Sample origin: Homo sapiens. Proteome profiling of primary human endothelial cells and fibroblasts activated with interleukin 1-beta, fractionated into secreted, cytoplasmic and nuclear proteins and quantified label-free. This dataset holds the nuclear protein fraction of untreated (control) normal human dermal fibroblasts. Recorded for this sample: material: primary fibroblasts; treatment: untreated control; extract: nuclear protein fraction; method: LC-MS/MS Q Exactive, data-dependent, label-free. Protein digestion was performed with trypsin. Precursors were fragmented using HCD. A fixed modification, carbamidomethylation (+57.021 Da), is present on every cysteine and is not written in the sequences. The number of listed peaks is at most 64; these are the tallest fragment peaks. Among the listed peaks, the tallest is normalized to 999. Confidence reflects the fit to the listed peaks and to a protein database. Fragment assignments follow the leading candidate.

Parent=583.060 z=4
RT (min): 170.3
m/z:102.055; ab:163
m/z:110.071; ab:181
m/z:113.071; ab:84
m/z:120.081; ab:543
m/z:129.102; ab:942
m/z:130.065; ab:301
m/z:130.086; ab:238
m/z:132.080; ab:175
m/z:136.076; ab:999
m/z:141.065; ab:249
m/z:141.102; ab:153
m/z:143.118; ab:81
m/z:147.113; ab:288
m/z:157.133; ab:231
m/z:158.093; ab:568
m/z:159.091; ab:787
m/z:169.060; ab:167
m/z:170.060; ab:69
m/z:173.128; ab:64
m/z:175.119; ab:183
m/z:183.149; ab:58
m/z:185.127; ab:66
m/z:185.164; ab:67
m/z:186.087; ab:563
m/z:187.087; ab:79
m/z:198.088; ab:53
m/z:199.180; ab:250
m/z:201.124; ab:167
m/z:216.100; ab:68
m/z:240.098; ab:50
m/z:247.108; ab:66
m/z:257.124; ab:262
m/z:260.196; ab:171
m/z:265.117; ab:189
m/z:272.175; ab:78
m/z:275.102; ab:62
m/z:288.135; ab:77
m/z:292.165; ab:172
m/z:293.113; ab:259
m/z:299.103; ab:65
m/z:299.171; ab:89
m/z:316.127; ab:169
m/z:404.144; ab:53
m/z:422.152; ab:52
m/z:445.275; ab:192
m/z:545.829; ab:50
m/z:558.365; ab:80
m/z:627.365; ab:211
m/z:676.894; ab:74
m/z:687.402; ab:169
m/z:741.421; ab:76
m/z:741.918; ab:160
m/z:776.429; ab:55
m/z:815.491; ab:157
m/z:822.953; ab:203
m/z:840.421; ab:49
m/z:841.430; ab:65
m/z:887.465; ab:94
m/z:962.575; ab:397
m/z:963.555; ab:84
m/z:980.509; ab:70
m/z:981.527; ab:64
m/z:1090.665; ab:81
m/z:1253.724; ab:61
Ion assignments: 136.076 -> imm(Y), 129.102 -> y1-H2O, 159.091 -> imm(W), 158.093 -> a2, 186.087 -> b2, 120.081 -> imm(F), 962.575 -> y8, 147.113 -> y1, 257.124 -> b3, 293.113 -> int. EY, 130.086 -> y1-NH3, 157.133 -> int. AL-CO, 627.365 -> y10^2, 822.953 -> y13^2, 445.275 -> y4, 265.117 -> int. EY-CO, 292.165 -> int. YK, 260.196 -> y2, 316.127 -> int. WE, 687.402 -> y6, 169.060 -> b2-NH3, 102.055 -> imm(E), 815.491 -> y7, 887.465 -> y14^2, 299.171 -> int. IGQ, 1090.665 -> y9, 558.365 -> y5, 288.135 -> int. WE-CO, 741.421 -> y12^2, 676.894 -> y11^2, 980.509 -> y15^2, 185.127 -> int. AL, 275.102 -> int. EY-H2O, 1253.724 -> y10, 404.144 -> int. EYE-H2O, 422.152 -> int. EYE, 240.098 -> b3-NH3, 545.829 -> y9^2
Leading candidate: NAALWEYEVYKFKEIGQLK, 0.99
Modified residues: none; Chemical formula: C111H165N25O30; Calculated monoisotopic mass: 2328.2154 Da; Intensity explained: 75%; Cleavages seen: 16 of 18; From protein: Vacuolar protein sorting-associated protein 41 homolog (VPS41, P49754); Position in protein: 425-443; Organism: Homo sapiens; Order taken from the database: N1-A2, G16-Q17